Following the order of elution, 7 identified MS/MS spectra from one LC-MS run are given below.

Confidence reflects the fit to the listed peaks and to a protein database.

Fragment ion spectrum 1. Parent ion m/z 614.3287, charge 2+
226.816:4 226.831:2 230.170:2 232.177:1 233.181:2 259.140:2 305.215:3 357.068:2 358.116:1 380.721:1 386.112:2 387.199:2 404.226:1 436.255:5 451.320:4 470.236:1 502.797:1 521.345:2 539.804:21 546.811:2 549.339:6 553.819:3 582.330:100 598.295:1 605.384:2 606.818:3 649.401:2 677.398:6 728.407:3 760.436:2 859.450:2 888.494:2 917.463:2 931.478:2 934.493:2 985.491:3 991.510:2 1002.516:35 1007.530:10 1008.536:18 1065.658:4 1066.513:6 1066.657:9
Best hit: [+304.2071]-MIQM[+15.9949]QTR
Est. probability: 90%
Other possibilities: none close
Elemental formula: C44[13C]7H91N13[15N]2O15S2 | Monoisotopic mass: 1226.6436 Da | Precursor error: -0.6 ppm
What each peak is:
y2-NH3: 259.14
intact tag: 305.22
y3-NH3: 387.20
y3: 404.23
b1: 436.26
a2: 521.35
b2: 549.34
parent-CH4SO 2+: 582.33
a3: 649.40
b3: 677.40
y6-CH4SO: 728.41
b4-CH4SO: 760.44
b5-CH4SO: 888.49
b5-H2O: 934.49

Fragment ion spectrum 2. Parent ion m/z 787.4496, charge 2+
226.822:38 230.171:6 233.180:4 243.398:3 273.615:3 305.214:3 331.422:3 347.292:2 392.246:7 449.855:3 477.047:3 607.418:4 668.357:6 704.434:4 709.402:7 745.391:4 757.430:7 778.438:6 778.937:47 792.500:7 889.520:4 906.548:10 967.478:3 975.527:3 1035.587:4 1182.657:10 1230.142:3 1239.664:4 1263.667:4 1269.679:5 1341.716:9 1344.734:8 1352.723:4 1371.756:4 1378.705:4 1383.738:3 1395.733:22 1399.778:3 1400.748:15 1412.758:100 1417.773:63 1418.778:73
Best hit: [+304.2071]-SFENANK[+304.2071]R
Est. probability: 99%
Other possibilities: none close
Elemental formula: C56[13C]14H114N16[15N]4O20 | Monoisotopic mass: 1572.8869 Da | Precursor error: -1.5 ppm
What each peak is:
intact tag: 305.21
b1: 392.25
y2: 607.42
b3: 668.36
y3-NH3: 704.43
parent-H2O 2+: 778.44
parent-NH3 2+: 778.94
y4: 792.50
y5-NH3: 889.52
y5: 906.55
b6: 967.48
y6: 1035.59
y7: 1182.66
b7: 1399.78

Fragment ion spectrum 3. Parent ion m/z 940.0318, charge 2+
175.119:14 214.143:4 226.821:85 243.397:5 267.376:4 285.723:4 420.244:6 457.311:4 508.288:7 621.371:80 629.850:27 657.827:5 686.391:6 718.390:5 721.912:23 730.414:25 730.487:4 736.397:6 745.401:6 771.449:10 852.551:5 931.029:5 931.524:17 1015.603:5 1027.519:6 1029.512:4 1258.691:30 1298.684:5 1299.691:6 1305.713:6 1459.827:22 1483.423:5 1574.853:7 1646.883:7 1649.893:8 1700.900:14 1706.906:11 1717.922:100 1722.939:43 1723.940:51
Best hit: [+304.2071]-DK[+304.2071]YQDIAVYR
Est. probability: 99%
Other possibilities: none close
Elemental formula: C73[13C]14H137N17[15N]4O24 | Monoisotopic mass: 1878.0496 Da | Precursor error: -0.3 ppm
What each peak is:
y1: 175.12
b1: 420.24
y4: 508.29
y5: 621.37
b5 2+: 629.85
b6 2+: 686.39
y6-H2O: 718.39
b7 2+: 721.91
y9 2+: 730.41
y6: 736.40
b8 2+: 771.45
b2: 852.55
parent-H2O 2+: 931.03
parent-NH3 2+: 931.52
b3: 1015.60
y8: 1027.52
b5: 1258.69
y9: 1459.83

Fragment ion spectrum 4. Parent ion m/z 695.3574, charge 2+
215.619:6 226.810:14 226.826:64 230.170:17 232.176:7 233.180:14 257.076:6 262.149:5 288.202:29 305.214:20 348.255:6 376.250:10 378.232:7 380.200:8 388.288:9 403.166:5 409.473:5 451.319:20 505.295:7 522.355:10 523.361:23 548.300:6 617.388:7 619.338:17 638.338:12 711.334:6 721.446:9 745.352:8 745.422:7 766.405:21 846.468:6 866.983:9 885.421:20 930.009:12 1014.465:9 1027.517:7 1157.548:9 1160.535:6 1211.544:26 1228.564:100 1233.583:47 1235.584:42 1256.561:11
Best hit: [+304.2071]-AENFFNTSR
Est. probability: 99%
Other possibilities: none close
Elemental formula: C55[13C]7H93N15[15N]2O19 | Monoisotopic mass: 1388.7009 Da | Precursor error: -0.5 ppm
What each peak is:
y2: 262.15
intact tag: 305.21
a1: 348.26
b1: 376.25
b2: 505.30
b3: 619.34
b4: 766.41
y7: 885.42
y8: 1014.47
b6: 1027.52

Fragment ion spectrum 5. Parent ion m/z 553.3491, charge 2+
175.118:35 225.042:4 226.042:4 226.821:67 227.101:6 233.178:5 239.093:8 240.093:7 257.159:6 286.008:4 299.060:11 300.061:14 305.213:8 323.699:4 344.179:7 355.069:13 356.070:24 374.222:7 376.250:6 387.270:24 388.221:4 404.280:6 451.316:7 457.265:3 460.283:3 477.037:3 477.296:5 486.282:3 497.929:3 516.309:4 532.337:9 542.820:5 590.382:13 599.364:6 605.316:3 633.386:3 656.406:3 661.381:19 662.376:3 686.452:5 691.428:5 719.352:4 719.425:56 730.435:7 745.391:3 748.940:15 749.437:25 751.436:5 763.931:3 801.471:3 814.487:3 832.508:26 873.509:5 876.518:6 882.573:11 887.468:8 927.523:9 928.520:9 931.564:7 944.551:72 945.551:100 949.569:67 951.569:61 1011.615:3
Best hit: [+304.2071]-ATLELVR
Est. probability: 98%
Other possibilities: none close
Elemental formula: C43[13C]7H89N11[15N]2O14 | Monoisotopic mass: 1104.6827 Da | Precursor error: +0.8 ppm
What each peak is:
y1: 175.12
y2-NH3: 257.16
intact tag: 305.21
TLE internal: 344.18
b1: 376.25
y3: 387.27
TLEL internal: 457.27
b2: 477.30
y4: 516.31
b3: 590.38
a4: 691.43
b4: 719.43
y6: 730.44
b5-H2O: 814.49
b5: 832.51
b6: 931.56

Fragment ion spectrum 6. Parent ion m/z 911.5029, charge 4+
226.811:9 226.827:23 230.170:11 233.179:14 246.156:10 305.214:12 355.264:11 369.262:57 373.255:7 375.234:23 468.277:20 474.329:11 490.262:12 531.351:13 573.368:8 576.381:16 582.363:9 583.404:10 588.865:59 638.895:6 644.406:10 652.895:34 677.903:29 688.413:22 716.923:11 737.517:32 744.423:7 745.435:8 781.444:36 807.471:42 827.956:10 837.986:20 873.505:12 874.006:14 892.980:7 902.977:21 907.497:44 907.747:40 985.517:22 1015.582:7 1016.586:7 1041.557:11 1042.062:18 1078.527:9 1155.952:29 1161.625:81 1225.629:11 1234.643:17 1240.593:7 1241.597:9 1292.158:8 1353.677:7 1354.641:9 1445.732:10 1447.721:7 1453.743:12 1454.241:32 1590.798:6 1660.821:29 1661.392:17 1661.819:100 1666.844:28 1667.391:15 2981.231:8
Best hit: [+304.2071]-K[+304.2071]PLNDQAGELANENADK[+304.2071]DYASLVVR
Est. probability: 99%
Other possibilities: none close
Elemental formula: C140[13C]21H263N37[15N]6O51 | Monoisotopic mass: 3641.9835 Da | Precursor error: -0.3 ppm
What each peak is:
intact tag: 305.21
b1 2+: 369.26
y3: 373.26
b3 2+: 474.33
b4 2+: 531.35
y5: 573.37
b5 2+: 588.87
y6: 644.41
b6 2+: 652.90
y9 2+: 677.90
b7 2+: 688.41
b8 2+: 716.92
b1: 737.52
b9 2+: 781.44
y7: 807.47
y12 2+: 827.96
b10 2+: 837.99
b11 2+: 873.51
b11 2+ M+1: 874.01
y16 2+: 1041.56
y16 2+ M+1: 1042.06
y20-NH3 2+: 1225.63
y24 2+: 1453.74
y24 2+ M+1: 1454.24

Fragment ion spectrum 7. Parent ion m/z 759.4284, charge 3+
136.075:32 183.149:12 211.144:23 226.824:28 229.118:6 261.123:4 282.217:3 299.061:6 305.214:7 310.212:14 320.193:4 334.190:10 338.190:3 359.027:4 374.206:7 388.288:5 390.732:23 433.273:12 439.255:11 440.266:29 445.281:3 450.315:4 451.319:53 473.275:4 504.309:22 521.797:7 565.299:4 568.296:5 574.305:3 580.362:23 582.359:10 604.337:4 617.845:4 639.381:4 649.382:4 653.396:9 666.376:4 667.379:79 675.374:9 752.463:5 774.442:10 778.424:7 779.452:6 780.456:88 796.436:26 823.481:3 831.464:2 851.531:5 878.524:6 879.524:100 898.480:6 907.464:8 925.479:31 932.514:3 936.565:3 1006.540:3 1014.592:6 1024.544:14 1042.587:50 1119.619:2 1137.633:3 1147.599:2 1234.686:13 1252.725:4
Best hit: [+304.2071]-QAYIVYPLVEESEK[+304.2071]
Est. probability: 99%
Other possibilities: none close
Elemental formula: C93[13C]14H168N18[15N]4O31 | Monoisotopic mass: 2275.2597 Da | Precursor error: +1.6 ppm
What each peak is:
Y immonium: 136.08
PL-CO internal: 183.15
PL internal: 211.14
VE internal: 229.12
YP internal: 261.12
intact tag: 305.21
PLV internal: 310.21
YPL internal: 374.21
b1: 433.27
PLVE internal: 439.26
y1: 451.32
IVYP internal: 473.28
b2: 504.31
PLVEE internal: 568.30
y2: 580.36
y8 2+: 617.85
a3: 639.38
y3-H2O: 649.38
b3: 667.38
a4: 752.46
y4-H2O: 778.42
b4: 780.46
y4: 796.44
a5: 851.53
b5: 879.52
y5-H2O: 907.46
y5: 925.48
y6-H2O: 1006.54
a6: 1014.59
y6: 1024.54
b6: 1042.59
y7-H2O: 1119.62
y7: 1137.63
y8: 1234.69
b8: 1252.73

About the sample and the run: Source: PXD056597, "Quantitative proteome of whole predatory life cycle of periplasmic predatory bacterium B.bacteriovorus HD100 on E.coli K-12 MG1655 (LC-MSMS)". The sample under study is from Bdellovibrio bacteriovorus HD100. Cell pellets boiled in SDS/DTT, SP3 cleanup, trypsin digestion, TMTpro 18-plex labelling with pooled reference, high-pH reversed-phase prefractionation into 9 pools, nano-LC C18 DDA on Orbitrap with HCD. Recorded for this sample: strain: HD100 and K-12 MG1655; material: cell pellet; genotype: wild type; medium: Ca/HEPES buffer. Cleaved with trypsin. Source instrument: Orbitrap Fusion Lumos.